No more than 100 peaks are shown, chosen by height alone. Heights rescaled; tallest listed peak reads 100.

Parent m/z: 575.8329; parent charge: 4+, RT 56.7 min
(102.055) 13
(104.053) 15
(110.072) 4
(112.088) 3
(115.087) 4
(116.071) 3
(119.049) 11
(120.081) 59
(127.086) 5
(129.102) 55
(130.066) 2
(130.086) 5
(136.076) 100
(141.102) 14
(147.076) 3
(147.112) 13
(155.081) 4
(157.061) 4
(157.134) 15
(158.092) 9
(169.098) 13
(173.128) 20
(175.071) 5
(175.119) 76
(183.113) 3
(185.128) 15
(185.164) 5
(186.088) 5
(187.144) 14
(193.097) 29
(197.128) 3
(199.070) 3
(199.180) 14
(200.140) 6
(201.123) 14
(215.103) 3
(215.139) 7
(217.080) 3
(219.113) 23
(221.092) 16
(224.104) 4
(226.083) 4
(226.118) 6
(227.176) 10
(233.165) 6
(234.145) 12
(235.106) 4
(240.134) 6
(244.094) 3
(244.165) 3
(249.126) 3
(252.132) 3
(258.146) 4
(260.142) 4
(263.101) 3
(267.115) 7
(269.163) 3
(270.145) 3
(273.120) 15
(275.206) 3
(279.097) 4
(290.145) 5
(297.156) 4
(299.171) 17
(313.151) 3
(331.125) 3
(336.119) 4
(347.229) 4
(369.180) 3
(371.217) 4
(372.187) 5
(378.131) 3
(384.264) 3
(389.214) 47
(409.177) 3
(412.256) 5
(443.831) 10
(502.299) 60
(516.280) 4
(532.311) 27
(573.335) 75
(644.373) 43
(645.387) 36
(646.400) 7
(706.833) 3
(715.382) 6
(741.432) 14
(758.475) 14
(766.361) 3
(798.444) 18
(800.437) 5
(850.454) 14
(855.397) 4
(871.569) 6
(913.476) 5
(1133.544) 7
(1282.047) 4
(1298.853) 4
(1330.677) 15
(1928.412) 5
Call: AKKEELTLSSENVLIIANISK (prob. 0.90)
Mods: none
Elemental formula: C101H178N26O34
Precursor error: +1.1 ppm
Matched intensity: 18%
Bond coverage: 10 of 20
From protein: Lipoprotein (FUT82_03590, A0A0B7GY65)
Measured neutral mass: 2299.302 Da
Residues the ladder does not order: A1-K2, K3-T7, L8-N12, A17-N18
Annotated peaks: 129.102 (y1-H2O+), 645.387 (y6+), 532.311 (y5+), 1330.677 (b12+), 758.475 (y7+), 147.112 (y1+), 102.055 (Imm-E), 234.145 (y2+), 871.569 (y8+), 715.382 (b13++), 200.140 (b2+), 130.086 (y1-NH3+), 800.437 (b7+), 258.146 (y5-NH3++), 347.229 (y3+), 183.113 (b2-NH3+)
Further peaks fit a co-eluting peptide: MKKDDFISSIGYDGPAAIVDR, 4+, precursor 575.29. Ions: 175.119 (y1+), 260.142 (b2+), 290.145 (y2+), 389.214 (y3+), 502.299 (y4+), 573.335 (y5+), 644.373 (y6+), 798.444 (y8+), 913.476 (y9+)

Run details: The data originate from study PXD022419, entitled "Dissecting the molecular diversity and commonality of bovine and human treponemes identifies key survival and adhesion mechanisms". The sample: material: cell pellet. Proteins were digested with trypsin. The instrument in this experiment was Q Exactive.